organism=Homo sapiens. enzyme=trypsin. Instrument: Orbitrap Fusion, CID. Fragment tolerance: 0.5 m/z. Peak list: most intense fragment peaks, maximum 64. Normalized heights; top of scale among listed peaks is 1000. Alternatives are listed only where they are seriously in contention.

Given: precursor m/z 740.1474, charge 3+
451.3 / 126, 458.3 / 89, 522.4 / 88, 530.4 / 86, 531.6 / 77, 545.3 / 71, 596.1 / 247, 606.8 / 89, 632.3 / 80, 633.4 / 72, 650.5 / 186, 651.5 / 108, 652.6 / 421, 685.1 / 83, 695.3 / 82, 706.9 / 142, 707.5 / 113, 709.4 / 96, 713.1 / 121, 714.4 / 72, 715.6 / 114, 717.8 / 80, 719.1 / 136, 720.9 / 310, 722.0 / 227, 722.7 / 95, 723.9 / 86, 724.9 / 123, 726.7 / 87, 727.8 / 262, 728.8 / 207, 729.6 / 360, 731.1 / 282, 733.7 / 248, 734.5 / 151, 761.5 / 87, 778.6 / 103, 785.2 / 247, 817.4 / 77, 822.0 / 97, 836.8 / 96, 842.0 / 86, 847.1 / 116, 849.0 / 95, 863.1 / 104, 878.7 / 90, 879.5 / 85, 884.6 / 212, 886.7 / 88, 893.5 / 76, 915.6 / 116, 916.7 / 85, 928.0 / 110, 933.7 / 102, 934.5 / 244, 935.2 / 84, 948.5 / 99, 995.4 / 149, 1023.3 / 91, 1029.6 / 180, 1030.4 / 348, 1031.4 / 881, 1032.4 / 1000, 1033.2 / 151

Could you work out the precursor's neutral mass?
Take the m/z, subtract 1.00728, multiply what remains by 3, and you get 2217.420 Da.

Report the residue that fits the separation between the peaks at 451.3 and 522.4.
A difference of 71.1 is observed; it matches alanine (A), residue mass 71.0.

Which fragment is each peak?
652.6: b(6)^2+
720.9: b(7)^2+
596.1: b(5)^2+
785.2: b(8)^2+
884.6: b(10)^2+
650.5: y(3)
451.3: y(1)
915.6: y(5)
778.6: y(4)
849.0: b(9)^2+
458.3: y(5)^2+
522.4: y(2)
916.7: y(5) isotope
685.1: y(9)^2+
632.3: y(3)-H2O

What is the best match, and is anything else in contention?
[+304.2071]-LK[+304.2071]QVLLHQQAK[+304.2071] - near certain